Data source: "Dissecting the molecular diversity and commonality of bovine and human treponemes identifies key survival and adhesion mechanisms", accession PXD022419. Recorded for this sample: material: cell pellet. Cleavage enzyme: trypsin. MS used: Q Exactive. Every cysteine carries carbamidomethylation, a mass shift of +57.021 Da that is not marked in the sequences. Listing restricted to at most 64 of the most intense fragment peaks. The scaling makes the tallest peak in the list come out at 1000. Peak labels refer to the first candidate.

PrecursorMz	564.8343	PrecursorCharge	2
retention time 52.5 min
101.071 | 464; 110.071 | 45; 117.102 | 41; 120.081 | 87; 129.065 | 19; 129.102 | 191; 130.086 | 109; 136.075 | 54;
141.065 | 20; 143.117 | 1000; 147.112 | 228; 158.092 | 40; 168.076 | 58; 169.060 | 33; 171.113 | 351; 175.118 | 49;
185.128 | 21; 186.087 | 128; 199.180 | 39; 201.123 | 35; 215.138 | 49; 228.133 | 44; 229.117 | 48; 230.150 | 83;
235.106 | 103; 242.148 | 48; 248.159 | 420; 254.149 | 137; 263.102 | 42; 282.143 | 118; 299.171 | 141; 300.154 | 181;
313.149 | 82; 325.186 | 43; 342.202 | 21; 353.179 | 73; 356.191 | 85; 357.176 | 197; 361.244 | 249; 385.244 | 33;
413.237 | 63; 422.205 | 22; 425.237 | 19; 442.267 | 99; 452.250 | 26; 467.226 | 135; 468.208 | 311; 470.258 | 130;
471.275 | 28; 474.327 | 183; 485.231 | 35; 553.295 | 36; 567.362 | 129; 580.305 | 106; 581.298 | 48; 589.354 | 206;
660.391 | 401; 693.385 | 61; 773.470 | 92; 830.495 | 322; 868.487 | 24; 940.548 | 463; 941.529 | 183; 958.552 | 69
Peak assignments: 147.112 (y1 +K) | 248.159 (y2 +T) | 361.244 (y3 +I) | 474.327 (y4 +I) | 589.354 (y5 +D) | 660.391 (y6 +A) | 773.470 (y7 +I) | 830.495 (y8 +G) | 958.552 (y9 +Q) | 171.113 (b2 +AV) | 299.171 (b3 +Q) | 356.191 (b4 +G) | 129.102 (y1-H2O) | 130.086 (y1-NH3) | 230.150 (y2-H2O) | 940.548 (y9-H2O) | 941.529 (y9-NH3) | 282.143 (b3-NH3) | 452.250 (b5-NH3) | 143.117 (a2) | 158.092 (int. QG-CO) | 185.128 (int. IA) | 186.087 (int. QG) | 201.123 (int. DI-CO) | 215.138 (int. IT) | 228.133 (int. VQ) | 229.117 (int. DI) | 242.148 (int. GIA) | 300.154 (int. IAD) | 342.202 (int. DII) | 357.176 (int. GIAD) | 413.237 (int. IADI) | 101.071 (immonium Q)
Ranking:
1) AVQGIADIITK: 99%
PTMs: none
Chemical formula: C50H89N13O16
Calculated mass: 1127.6550 Da
Share of listed intensity explained: 74%
Bond coverage: 9 of 10